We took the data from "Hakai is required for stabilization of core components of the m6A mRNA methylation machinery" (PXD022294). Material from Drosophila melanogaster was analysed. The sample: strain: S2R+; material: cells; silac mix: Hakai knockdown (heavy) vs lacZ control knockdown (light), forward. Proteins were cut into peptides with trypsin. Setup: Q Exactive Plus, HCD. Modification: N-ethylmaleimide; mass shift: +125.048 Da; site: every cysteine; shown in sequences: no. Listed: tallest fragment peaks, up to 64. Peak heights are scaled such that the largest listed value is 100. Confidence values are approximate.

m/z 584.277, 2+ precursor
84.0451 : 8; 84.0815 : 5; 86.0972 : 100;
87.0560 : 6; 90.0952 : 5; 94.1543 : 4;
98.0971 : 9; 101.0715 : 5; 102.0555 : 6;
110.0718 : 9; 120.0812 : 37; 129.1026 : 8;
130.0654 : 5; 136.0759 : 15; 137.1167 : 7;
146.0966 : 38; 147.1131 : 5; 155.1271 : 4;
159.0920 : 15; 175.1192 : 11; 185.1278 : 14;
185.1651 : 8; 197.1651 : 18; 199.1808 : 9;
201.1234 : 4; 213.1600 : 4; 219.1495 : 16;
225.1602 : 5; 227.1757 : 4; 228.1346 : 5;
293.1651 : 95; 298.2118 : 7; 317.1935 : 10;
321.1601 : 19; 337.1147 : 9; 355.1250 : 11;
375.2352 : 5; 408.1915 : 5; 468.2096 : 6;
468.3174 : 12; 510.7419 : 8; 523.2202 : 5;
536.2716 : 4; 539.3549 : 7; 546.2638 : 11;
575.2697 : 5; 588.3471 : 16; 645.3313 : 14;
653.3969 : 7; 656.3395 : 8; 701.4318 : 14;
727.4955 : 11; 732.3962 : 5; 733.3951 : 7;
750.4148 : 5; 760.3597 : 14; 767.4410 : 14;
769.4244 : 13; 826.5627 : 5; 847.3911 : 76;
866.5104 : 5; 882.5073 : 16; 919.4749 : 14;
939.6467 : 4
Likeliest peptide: (+26)-FFSDVNDAAR
Conf.: more likely than not
Precursor neutral mass: 1166.539 Da
Matched peaks:
175.1192,y_1+
317.1935,y_3+
546.2638,y_5+
645.3313,y_6+
760.3597,y_7+
847.3911,y_8+
321.1601,b_2+
408.1915,b_3+
523.2202,b_4+
146.0966,a_1+
293.1651,a_2+
575.2697,precursor-H2O++
87.0560,immonium N
120.0812,immonium F